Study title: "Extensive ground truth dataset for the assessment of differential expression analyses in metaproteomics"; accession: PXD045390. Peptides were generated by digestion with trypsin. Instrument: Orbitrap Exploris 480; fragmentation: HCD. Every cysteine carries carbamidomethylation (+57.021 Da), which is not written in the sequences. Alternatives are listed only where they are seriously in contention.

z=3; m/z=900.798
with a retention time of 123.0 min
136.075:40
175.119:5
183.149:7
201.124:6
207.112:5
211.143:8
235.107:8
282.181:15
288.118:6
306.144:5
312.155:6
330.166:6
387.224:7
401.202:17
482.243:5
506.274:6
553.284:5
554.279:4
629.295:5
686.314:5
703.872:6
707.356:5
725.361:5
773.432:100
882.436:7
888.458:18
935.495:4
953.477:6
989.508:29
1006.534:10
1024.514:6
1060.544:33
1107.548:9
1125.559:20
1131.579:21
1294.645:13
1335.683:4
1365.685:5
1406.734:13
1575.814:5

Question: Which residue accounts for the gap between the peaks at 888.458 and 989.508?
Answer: A gap of 101.050 fits threonine (T), residue mass 101.048.

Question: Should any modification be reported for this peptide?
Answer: No reportable modification.

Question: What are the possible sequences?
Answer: LSEAPMGPVAATPLAYAATDPGLSLMR
Match confidence: confident

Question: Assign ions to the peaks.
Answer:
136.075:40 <imm(Y)>
175.119:5 <y1>
183.149:7 <internal-PL-CO>
201.124:6 <b2>
207.112:5 <internal-AY-CO>
211.143:8 <internal-PL>
235.107:8 <internal-AY>
282.181:15 <internal-PLA>
288.118:6 <internal-SEA>
306.144:5 <internal-AYA>
312.155:6 <b3-H2O>
330.166:6 <b3>
387.224:7 <y7++>
401.202:17 <b4>
482.243:5 <internal-PMGPV>
506.274:6 <y4>
553.284:5 <?>
554.279:4 <?>
629.295:5 <b6>
686.314:5 <b7>
703.872:6 <?>
707.356:5 <?>
725.361:5 <?>
773.432:100 <y7>
882.436:7 <b9>
888.458:18 <y8>
935.495:4 <?>
953.477:6 <b10>
989.508:29 <y9>
1006.534:10 <?>
1024.514:6 <b11>
1060.544:33 <y10>
1107.548:9 <b12-H2O>
1125.559:20 <b12>
1131.579:21 <y11>
1294.645:13 <y12>
1335.683:4 <b14>
1365.685:5 <y13>
1406.734:13 <b15>
1575.814:5 <y15>

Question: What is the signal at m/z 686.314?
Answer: The signal at m/z 686.314 corresponds to b7, namely the first 7 residues (LSEAPMG), charge 1+.